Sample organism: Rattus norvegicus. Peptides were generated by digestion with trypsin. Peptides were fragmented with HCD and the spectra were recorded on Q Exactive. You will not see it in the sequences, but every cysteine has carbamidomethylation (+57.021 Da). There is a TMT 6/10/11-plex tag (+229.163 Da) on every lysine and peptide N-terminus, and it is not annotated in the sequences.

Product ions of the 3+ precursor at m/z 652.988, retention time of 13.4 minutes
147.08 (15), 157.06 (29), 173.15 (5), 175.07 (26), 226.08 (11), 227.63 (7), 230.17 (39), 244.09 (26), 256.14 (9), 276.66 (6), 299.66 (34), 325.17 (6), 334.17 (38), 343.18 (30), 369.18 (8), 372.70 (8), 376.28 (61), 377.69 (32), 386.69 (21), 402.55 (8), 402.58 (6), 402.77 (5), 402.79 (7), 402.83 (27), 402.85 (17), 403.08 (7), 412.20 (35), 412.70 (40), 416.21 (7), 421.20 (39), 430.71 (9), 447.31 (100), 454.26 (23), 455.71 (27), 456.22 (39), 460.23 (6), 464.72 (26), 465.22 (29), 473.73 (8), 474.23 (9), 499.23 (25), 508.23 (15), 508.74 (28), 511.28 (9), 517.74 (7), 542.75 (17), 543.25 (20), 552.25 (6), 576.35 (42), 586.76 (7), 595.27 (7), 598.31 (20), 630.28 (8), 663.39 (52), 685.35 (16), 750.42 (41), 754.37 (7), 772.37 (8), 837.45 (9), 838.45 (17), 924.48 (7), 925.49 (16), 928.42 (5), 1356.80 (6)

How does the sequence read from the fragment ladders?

The uncharged mass of the precursor at m/z 652.988 (3+) is 1955.942 Da.

We read the y series from the C-terminus, starting from water plus a proton (19.018):
y1 376.28: +357.26 = K(+229.16)
y2 447.31: +71.03 = A
y3 576.35: +129.04 = E
y4 663.39: +87.04 = S
y5 750.42: +87.03 = S
y6 837.45: +87.03 = S
y7 924.48: +87.03 = S
Gap from the last y ion to MH+: 1032.47 = a gap, not read here

We read the b series from the N-terminus, starting from a proton (1.007):
b2 454.26: +453.25 = maybe H + S, after taking off the terminal +229.16; order not shown
b3 511.28: +57.02 = G
b4 598.31: +87.03 = S
b5 685.35: +87.04 = S
b6 772.37: +87.02 = S

Given the precursor mass, the b ion at 772.37 and the y ion at 924.48 break bonds that are 261.11 apart: maybe F + N; order not shown

These steps get as far as [gap 453.25]GSSS[gap 261.11]SSSSEAK, leaving the gaps open.

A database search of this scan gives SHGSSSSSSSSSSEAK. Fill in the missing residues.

[TMT6plex]-SH weighs 453.254, for the gap of 453.25.
SSS weighs 261.096, for the gap of 261.11.
Calculated mass 1955.944 Da; observed 1955.942 Da.

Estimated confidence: 99%
Interpreted peaks: y2 447.31 | y1 376.28 | y4 663.39 | y3 576.35 | y5 750.42 | b7-H2O++ 421.20 | cleaved tag 230.17 | b5-H2O++ 334.17 | b4++ 299.66 | b6-H2O++ 377.69 | b5++ 343.18 | b8-H2O++ isotope 465.22 | SS-H2O internal 157.06 | SS internal 175.07 | b8-H2O++ 464.72 | b2 454.26 | b6++ 386.69 | b4 598.31 | b5 685.35 | b9-H2O++ 508.23 | SS-CO internal 147.08 | b3++ 256.14 | y6 837.45 | b3 511.28 | b8++ 473.73 | b6 772.37 | y7 924.48 | b2++ 227.63 | b6-H2O 754.37 | b11-H2O++ 595.27 | b8-H2O 928.42